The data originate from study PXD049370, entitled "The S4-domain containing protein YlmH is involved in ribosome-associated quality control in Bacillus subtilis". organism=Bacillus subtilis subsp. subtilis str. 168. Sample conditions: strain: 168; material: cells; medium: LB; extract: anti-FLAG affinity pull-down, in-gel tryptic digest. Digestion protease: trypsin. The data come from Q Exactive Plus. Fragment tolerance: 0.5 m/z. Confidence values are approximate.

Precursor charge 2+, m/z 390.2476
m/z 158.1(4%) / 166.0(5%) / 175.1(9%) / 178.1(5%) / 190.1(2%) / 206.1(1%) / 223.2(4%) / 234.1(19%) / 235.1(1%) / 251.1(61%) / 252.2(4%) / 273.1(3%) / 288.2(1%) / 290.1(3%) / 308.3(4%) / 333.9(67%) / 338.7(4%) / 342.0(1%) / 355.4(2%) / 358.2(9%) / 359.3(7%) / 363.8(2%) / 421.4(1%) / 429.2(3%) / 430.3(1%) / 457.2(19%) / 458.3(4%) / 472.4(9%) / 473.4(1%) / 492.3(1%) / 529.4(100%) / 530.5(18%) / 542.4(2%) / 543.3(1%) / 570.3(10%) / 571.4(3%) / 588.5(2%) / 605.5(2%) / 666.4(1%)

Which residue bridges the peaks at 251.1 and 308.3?
The gap comes to 57.2. The residue that fits is glycine (G), residue mass 57.0.

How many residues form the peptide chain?
Its length is 7 residues.

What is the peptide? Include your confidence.
LHGLALR
Match probability: 99%

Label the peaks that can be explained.
175.1 [y1 +R], 359.3 [y3 +AL], 472.4 [y4 +L], 529.4 [y5 +G], 333.9 [y6++ +H], 251.1 [b2 +LH], 308.3 [b3 +G], 605.5 [b6 +LAL], 158.1 [y1-NH3], 290.1 [b3-H2O], 223.2 [a2], 473.4 [y4 isotope], 530.5 [y5 isotope]

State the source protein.
Glyceraldehyde-3-phosphate dehydrogenase 2 (gapB, O34425), residues 227 to 233.

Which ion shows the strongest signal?
m/z 529.4 corresponds to y5, i.e. the last 5 residues (GLALR), charge 1+.